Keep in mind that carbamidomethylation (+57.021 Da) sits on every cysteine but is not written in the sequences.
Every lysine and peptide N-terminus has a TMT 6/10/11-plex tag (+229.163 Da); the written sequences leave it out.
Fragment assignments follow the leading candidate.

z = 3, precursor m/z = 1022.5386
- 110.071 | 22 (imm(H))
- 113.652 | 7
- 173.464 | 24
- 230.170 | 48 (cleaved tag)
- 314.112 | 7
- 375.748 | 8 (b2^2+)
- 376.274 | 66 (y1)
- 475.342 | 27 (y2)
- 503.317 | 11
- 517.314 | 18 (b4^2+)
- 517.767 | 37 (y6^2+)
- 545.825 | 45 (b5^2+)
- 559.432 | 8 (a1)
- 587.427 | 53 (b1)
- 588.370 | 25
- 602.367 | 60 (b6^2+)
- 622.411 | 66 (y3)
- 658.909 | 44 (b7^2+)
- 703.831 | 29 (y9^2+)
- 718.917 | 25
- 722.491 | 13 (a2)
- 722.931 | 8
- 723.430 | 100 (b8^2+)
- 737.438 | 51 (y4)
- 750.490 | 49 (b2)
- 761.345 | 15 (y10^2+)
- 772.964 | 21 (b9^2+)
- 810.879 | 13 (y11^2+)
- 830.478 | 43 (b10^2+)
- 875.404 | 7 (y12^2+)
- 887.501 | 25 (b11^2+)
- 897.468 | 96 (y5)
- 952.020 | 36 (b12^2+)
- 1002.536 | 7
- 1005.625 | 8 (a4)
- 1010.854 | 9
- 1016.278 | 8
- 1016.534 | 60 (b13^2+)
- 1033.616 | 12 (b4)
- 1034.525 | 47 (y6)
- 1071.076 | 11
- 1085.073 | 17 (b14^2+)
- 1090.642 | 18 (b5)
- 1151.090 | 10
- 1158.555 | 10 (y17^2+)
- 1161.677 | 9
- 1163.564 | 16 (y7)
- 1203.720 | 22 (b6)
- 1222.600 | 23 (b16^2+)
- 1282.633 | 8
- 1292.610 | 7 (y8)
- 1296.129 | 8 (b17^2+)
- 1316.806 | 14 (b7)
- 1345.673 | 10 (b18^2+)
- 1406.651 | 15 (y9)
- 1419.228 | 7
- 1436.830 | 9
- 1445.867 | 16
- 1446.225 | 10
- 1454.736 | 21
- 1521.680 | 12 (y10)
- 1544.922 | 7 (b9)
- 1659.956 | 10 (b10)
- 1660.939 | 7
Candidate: KYPWGIIEVDNEEHCDFVK
Reliability: 99%
Explained intensity: 85%; Source protein: Septin-like protein (CTHT_0032480, G0S572); Protein's organism: Chaetomium thermophilum; Order not shown by the fragments: P3-W4

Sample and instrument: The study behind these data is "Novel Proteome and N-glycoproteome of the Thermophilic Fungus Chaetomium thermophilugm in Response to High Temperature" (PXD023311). Material from Thermochaetoides thermophila was analysed. Recorded for this sample: strain: CGMCC 3.17990; material: mycelium; medium: CCM medium; time: 3 days growth; temperature: 30, 50 and 55 °C mixed in one TMT set; fraction: 17. Digestion: trypsin. These are HCD spectra acquired on Q Exactive Plus.